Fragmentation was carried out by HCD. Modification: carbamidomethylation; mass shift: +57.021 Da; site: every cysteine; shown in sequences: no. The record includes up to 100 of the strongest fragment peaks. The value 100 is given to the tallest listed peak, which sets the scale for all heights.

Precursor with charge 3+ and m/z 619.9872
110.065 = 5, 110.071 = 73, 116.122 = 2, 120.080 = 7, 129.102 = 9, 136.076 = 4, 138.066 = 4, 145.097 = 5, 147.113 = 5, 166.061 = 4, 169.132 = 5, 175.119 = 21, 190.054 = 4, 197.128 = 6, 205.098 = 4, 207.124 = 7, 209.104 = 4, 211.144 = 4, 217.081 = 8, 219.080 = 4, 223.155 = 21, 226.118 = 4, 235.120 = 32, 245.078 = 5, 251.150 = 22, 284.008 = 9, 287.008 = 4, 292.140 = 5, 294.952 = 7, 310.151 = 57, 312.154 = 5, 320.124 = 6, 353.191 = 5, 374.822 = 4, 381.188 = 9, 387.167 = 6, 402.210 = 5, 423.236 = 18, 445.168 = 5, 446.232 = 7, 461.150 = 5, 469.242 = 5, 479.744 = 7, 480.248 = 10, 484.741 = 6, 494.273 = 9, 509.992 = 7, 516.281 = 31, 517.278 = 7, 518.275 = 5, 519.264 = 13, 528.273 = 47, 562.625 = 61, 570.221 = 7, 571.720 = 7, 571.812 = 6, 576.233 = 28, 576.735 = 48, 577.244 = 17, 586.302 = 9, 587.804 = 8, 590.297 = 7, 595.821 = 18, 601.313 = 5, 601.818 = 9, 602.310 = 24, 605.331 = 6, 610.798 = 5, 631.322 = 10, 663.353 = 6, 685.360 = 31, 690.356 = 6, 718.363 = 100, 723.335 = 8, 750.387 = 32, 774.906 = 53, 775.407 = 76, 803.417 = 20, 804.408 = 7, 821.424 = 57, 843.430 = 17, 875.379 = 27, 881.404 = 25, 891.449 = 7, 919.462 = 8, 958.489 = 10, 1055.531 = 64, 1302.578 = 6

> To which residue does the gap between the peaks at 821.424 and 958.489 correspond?
It works out to 137.065, which fits histidine (H) (residue mass 137.059).

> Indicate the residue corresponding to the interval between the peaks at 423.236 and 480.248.
Delta = 57.012; match: glycine (G) (residue mass 57.021).

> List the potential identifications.
TAHLGSVHPHASFQAAAR
P(correct): 99%

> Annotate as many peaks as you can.
y1 (175.12), y5 (516.28), y6 (663.35), y7 (750.39), y8 (821.42), y9 (958.49), y9++ (479.74), y10 (1055.53), y10++ (528.27), y14++ (718.36), y15++ (774.91), y16++ (843.43), y16+++ (562.63), y17+++ (586.30), b3 (310.15), b4 (423.24), b5 (480.25), b8 (803.42), b8++ (402.21), b10++ (519.26), y8-NH3 (804.41), y11-H2O++ (587.80), b3-H2O (292.14), a2 (145.10), internal HP-CO (207.12), internal AH (209.10), internal HL-CO (223.16), internal HP (235.12), internal HL (251.15), internal GSVH (381.19), H immonium (110.07), F immonium (120.08), y15++ isotope (775.41)